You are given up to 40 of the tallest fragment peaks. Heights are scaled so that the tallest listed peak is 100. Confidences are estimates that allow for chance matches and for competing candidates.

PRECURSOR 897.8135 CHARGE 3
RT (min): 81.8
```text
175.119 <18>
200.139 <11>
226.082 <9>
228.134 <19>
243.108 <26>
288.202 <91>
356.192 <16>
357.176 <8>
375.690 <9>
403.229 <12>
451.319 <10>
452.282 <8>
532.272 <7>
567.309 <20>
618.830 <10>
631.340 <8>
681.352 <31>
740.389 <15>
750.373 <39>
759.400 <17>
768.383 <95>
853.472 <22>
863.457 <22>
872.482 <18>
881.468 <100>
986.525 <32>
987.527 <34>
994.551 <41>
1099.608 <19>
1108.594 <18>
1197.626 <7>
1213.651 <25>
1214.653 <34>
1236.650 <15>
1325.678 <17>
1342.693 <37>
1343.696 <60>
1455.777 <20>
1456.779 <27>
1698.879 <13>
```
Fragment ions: 175.119 y1 | 288.202 y2 | 403.229 y3 | 532.272 y4 | 631.340 y5 | 759.400 y6 | 872.482 y7 | 986.525 y8 | 1099.608 y9 | 1213.651 y10 | 1342.693 y11 | 1455.777 y12 | 452.282 b1 | 567.309 b2 | 681.352 b3 | 768.383 b4 | 881.468 b5 | 994.551 b6 | 1108.594 b7 | 1236.650 b8 | 1325.678 y11-NH3 | 750.373 b4-H2O | 863.457 b5-H2O | 740.389 a4 | 853.472 a5 | 200.139 int. IN-CO | 228.134 int. IN | 243.108 int. NQ | 356.192 int. INQ | 357.176 int. IEN | 987.527 y8 isotope | 1214.653 y10 isotope | 1343.696 y11 isotope | 1456.779 y12 isotope
Top candidate: [TMTpro]-FDNSLINQIENLNIQVEDIR
Probability correct: 0.99
Modified residues: a TMTpro tag on the N-terminus | Theoretical neutral mass: 2690.4200 Da | Bond coverage: 19 of 19 | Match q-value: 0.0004 | Source protein: Lysyl oxidase homolog 2 (LOXL2, Q9Y4K0) | Protein's organism: Homo sapiens | Residues the ladder does not order: none

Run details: Taxonomy: Homo sapiens. Digested with trypsin.